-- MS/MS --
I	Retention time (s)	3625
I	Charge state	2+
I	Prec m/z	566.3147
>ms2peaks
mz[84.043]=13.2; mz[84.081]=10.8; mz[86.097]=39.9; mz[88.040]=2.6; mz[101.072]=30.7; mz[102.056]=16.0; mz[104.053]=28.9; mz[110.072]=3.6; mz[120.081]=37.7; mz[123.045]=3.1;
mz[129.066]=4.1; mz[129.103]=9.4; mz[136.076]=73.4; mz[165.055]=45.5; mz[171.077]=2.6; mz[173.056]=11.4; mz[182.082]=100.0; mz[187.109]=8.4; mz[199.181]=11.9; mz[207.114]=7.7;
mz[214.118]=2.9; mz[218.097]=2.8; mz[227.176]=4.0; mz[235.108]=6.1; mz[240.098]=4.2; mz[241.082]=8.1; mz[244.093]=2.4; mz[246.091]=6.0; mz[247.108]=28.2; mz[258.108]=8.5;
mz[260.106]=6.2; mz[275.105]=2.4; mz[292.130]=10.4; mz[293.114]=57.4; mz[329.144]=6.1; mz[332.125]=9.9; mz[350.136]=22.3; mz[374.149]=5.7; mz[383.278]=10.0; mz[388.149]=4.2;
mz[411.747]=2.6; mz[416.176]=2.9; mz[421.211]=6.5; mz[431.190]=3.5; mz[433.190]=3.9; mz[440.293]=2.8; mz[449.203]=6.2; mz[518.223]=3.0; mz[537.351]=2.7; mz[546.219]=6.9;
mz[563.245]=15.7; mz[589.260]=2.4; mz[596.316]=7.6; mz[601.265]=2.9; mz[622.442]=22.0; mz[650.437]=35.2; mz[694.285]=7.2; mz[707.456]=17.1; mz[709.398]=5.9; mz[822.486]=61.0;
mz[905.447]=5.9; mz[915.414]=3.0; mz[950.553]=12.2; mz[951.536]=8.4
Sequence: LLRGPLGDQY (very high)
PTMs: none
Theoretical neutral mass: 1130.6084 Da
Precursor mass error: +5.7 ppm
Cleavages seen: 7 of 9
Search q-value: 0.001
Protein: Laminin subunit beta-2 (LAMB2, P55268)
Observed mass: 1130.615 Da
Peaks accounted for: y1 at 182.08, Y immonium at 136.08, b8 at 822.49, y2-NH3 at 293.11, L/I immonium at 86.10, b6 at 650.44, Q immonium at 101.07, a6 at 622.44, b7 at 707.46, b9 at 950.55, a2 at 199.18, internal GD at 173.06, y2-H2O at 292.13, b3 at 383.28, y8 at 905.45, b2 at 227.18, b5 at 537.35, D immonium at 88.04, b8 2+ at 411.75, internal DQ at 244.09

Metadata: Species sampled: Homo sapiens. Sample details: extract: MHC class I immunoprecipitated peptides. Protease treatment was omitted before the peptides were measured. Source instrument: orbitrap.